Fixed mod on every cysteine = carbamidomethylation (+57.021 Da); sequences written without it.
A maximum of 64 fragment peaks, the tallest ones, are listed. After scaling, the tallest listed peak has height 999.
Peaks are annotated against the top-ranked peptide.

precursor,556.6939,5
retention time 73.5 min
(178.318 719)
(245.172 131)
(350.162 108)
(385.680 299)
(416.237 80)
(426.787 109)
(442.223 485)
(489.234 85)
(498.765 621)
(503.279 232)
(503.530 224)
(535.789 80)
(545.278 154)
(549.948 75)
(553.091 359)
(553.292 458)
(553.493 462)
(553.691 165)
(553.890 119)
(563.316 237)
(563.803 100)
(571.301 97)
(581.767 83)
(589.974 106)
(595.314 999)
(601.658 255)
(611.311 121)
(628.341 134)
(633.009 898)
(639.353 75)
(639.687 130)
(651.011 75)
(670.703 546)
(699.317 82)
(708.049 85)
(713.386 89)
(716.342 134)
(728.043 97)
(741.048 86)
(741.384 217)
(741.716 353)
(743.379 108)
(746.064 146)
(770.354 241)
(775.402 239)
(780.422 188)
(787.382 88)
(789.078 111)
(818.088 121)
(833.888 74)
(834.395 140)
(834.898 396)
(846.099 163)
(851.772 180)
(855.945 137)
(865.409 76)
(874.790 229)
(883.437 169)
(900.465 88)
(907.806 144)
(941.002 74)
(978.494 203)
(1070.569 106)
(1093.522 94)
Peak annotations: 595.314 y16^3+, 633.009 y17^3+, 670.703 y18^3+, 713.386 y20^3+, 865.409 z7, 978.494 z8, 1093.522 z9, 855.945 z15^2+, 589.974 z16^3+, 941.002 z17^2+, 708.049 z20^3+, 746.064 z21^3+, 789.078 z22^3+, 846.099 z24^3+, 699.317 b7, 350.162 b7^2+, 770.354 b8, 385.680 b8^2+, 883.437 b9, 442.223 b9^2+, 498.765 b10^2+, 245.172 c2, 416.237 c4, 545.278 c5, 716.342 c7, 787.382 c8, 900.465 c9, 1070.569 c11, 535.789 c11^2+, 571.301 c12^2+, 780.422 c16^2+, 563.316 c17^3+, 601.658 c18^3+, 639.353 c19^3+, 741.716 c21^3+, 775.402 c22^3+, 818.088 c23^3+, 874.790 c25^3+, 553.091 precursor-H2O^5+, 553.292 precursor-NH3^5+, 553.493 precursor-NH3^5+ 13C, 553.691 precursor-NH3^5+ 13C2, 553.890 precursor-NH3^5+ 13C3, 639.687 c19^3+ 13C
Candidate sequences:
* RANGENGALLGAPIAHKDLFCTQGIR - 99%
Modified residues: only the fixed ones
Monoisotopic mass: 2778.4348 Da
Error: -0.6 ppm
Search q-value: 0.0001

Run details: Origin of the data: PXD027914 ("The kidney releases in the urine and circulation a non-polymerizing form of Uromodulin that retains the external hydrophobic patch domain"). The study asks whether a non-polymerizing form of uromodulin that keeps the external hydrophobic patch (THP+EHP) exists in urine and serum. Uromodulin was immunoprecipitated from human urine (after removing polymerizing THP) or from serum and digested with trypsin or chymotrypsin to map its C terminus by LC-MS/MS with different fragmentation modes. Recorded for this sample: organism: Homo sapiens; method: Orbitrap Fusion Lumos, trypsin digest, EThcD. The protein sample was treated with trypsin for digestion. Ion dissociation was performed by EThcD.